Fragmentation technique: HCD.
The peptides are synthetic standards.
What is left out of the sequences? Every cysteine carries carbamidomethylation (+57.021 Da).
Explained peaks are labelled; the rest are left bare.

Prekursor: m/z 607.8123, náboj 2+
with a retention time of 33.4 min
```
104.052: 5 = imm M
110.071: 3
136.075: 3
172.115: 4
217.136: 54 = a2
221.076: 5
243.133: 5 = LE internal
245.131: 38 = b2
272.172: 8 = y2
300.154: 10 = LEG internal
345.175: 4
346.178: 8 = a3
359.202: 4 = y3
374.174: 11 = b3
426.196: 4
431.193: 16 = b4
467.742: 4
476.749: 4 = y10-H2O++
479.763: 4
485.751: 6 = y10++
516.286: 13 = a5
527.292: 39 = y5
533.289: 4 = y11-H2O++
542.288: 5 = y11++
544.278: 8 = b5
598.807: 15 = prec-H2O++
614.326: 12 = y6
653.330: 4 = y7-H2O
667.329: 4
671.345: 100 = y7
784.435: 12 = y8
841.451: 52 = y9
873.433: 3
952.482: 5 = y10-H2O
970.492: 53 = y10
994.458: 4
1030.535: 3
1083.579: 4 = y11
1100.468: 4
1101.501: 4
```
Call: MLEGLGSPASPR (prob. 99%)
Mods: none | Elemental formula: C51H87N15O17S | Mass error: -2.0 ppm | Bonds covered: 9 of 11 | Observed mass: 1213.610 Da